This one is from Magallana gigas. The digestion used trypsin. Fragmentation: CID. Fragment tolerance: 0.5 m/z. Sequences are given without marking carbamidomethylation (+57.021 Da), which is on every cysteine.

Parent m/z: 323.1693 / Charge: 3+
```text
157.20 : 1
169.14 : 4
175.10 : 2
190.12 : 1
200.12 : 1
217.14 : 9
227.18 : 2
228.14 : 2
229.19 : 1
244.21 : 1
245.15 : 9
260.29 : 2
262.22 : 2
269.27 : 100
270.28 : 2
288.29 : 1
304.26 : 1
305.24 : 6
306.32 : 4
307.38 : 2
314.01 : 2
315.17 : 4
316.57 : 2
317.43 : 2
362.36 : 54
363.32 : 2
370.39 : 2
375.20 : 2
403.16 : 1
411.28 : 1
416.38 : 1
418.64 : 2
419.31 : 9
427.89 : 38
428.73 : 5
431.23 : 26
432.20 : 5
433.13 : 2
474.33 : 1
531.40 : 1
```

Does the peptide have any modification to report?
No, none to report.

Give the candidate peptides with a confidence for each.
LMADFKDK
ID confidence: very strong, 98%
Also possible: none close

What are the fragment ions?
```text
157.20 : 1 n/a
169.14 : 4 n/a
175.10 : 2 n/a
190.12 : 1 n/a
200.12 : 1 n/a
217.14 : 9 a2
227.18 : 2 n/a
228.14 : 2 n/a
229.19 : 1 n/a
244.21 : 1 n/a
245.15 : 9 b2
260.29 : 2 n/a
262.22 : 2 y2
269.27 : 100 y4++
270.28 : 2 n/a
288.29 : 1 n/a
304.26 : 1 n/a
305.24 : 6 n/a
306.32 : 4 n/a
307.38 : 2 n/a
314.01 : 2 n/a
315.17 : 4 n/a
316.57 : 2 n/a
317.43 : 2 n/a
362.36 : 54 y6++
363.32 : 2 n/a
370.39 : 2 n/a
375.20 : 2 n/a
403.16 : 1 n/a
411.28 : 1 n/a
416.38 : 1 n/a
418.64 : 2 n/a
419.31 : 9 n/a
427.89 : 38 y7++
428.73 : 5 n/a
431.23 : 26 b4
432.20 : 5 b4 iso1
433.13 : 2 n/a
474.33 : 1 n/a
531.40 : 1 n/a
```

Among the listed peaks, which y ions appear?
y2, y4, y6 and y7.